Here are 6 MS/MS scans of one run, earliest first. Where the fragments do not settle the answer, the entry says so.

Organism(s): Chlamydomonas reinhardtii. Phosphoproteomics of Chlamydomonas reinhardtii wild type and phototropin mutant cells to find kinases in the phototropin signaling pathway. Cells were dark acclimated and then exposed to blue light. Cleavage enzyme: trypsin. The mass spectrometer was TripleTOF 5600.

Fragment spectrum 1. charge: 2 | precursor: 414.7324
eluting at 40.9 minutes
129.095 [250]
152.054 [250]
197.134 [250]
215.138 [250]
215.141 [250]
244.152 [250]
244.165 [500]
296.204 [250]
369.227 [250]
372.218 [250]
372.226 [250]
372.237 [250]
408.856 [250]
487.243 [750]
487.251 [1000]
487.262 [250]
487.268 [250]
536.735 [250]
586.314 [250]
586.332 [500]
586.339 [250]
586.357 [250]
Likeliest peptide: VLEDQPK [moderate, 65%]
Peak assignments:
244.165: y2
372.226: y3
487.251: y4

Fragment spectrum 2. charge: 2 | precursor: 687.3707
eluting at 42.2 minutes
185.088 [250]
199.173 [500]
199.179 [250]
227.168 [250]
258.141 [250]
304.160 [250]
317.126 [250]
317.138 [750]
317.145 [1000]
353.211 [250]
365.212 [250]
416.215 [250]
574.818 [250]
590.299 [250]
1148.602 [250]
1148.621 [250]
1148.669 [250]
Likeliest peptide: no confident match

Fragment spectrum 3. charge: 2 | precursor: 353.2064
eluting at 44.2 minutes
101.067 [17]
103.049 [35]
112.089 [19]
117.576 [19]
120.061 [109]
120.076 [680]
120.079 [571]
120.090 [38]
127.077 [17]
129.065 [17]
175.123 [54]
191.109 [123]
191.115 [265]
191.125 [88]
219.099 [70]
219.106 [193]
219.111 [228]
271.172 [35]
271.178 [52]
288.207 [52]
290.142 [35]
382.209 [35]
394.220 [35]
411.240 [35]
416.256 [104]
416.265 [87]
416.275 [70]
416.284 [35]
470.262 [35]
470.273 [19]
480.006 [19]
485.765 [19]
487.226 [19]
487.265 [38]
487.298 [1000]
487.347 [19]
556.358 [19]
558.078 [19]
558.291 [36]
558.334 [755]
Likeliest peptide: FAAAVAR [weak, 40%]
Peak assignments:
416.265: y4
487.298: y5
558.334: y6
219.111: b2
470.273: y5-NH3
191.115: a2
120.079: F immonium

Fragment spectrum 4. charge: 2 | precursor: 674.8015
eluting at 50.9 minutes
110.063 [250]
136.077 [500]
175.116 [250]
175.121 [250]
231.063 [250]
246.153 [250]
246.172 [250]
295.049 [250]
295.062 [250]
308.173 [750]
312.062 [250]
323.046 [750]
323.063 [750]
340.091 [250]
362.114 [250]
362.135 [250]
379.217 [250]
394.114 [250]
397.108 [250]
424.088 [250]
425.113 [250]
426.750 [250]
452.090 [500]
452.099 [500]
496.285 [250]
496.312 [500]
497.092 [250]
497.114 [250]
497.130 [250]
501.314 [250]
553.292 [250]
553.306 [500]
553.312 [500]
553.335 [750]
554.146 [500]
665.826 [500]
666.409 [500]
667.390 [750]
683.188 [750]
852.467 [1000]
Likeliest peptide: unidentified

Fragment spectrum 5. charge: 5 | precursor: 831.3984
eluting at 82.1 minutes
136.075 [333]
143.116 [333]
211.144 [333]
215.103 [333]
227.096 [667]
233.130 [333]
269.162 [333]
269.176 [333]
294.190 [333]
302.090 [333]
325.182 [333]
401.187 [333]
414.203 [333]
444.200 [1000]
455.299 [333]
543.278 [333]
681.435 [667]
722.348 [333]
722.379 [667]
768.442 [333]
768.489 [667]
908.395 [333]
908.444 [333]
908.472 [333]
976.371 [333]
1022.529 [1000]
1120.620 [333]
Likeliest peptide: no reliable match

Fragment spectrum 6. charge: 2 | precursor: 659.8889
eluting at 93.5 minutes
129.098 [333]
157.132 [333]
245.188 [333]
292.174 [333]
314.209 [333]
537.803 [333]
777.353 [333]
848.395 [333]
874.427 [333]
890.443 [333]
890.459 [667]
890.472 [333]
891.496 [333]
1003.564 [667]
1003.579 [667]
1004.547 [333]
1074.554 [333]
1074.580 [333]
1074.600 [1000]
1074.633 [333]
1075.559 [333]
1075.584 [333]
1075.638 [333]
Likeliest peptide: unknown